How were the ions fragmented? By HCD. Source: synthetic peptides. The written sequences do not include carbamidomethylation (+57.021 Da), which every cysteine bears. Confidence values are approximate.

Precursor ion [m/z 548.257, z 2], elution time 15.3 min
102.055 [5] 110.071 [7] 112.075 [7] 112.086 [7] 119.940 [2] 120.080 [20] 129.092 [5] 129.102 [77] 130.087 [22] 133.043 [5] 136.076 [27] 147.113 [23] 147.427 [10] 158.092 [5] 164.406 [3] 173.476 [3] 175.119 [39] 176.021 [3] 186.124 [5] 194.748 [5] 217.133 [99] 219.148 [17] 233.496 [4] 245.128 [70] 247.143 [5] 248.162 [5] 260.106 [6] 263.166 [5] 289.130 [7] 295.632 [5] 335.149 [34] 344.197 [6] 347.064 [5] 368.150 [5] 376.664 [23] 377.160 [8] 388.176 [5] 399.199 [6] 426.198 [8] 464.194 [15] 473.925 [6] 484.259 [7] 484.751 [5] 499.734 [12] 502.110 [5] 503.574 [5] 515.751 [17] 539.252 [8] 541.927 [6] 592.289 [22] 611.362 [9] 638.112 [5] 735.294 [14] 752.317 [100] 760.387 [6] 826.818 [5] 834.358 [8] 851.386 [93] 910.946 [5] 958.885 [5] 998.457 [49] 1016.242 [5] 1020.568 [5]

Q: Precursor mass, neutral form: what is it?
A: Multiplying (m/z − 1.00728) by 2 gives a neutral mass of 1094.499 Da.

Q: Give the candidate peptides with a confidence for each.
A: PFVCKECR, 0.99

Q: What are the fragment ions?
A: 102.055 immonium E; 112.086 immonium R-NH3; 120.080 immonium F; 133.043 immonium C(cam); 158.092 y1-NH3; 175.119 y1; 217.133 a2; 219.148 internal-FV-CO; 245.128 b2; 247.143 internal-FV; 260.106 internal-VC; 335.149 y2; 344.197 b3; 368.150 y5-NH3++; 376.664 y5++; 426.198 y6++; 464.194 y3; 499.734 y7++; 539.252 parent-H2O++; 592.289 y4; 735.294 y5-NH3; 752.317 y5; 834.358 y6-NH3; 851.386 y6; 998.457 y7

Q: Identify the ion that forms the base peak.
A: The annotation at m/z 752.317 is y5, which stands for the last 5 residues (CKECR), charge 1+.

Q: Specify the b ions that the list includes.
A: b2 and b3.